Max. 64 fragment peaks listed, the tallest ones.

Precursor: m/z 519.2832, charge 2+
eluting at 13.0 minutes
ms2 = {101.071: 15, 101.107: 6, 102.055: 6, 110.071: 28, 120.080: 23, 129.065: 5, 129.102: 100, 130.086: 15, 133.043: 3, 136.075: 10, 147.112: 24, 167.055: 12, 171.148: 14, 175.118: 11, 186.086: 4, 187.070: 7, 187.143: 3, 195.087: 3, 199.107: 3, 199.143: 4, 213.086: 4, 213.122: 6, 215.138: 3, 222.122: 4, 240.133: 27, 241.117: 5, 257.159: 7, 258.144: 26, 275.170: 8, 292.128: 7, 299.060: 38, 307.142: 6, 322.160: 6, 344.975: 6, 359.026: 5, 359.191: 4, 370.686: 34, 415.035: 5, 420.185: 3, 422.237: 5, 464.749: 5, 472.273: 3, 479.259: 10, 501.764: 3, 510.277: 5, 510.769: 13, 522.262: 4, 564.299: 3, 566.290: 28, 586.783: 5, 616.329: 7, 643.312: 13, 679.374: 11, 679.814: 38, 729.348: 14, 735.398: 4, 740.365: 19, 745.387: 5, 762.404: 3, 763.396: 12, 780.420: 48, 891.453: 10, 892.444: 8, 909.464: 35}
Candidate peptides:
  KETISGFQK (prob. 99%)
Modifications: none; Formula: C46H76N12O15; Precursor mass error: -3.3 ppm; Intensity explained: 60%; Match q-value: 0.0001; Neutral mass: 1036.552 Da; Cleavage: one end was not made by the enzyme; Residues the ladder does not order: none
Ions assigned:
imm Q: 101.071
a1: 101.107
imm E: 102.055
imm F: 120.080
y1-H2O: 129.102
y1-NH3: 130.086
y1: 147.112
int(TI-CO): 187.143
int(TI): 215.138
y4 2+: 240.133
b2-NH3: 241.117
y2-H2O: 257.159
b2: 258.144
y2: 275.170
int(SGF): 292.128
b3: 359.191
int(SGFQ): 420.185
y3: 422.237
b4: 472.273
y4: 479.259
parent-H2O 2+: 510.277
parent-NH3 2+: 510.769
y5: 566.290
b6: 616.329
y6: 679.374
a7: 735.398
b7-H2O: 745.387
y7-H2O: 762.404
b7: 763.396
y7: 780.420
b8: 891.453
y8-NH3: 892.444
y8: 909.464

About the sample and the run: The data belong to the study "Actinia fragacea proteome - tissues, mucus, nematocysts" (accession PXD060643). The biological material was derived from Actinia fragacea. Recorded for this sample: extract: SDT buffer protein extract, trypsin digest. The peptides result from digestion with trypsin. MS/MS on Q Exactive HF, fragmentation by HCD.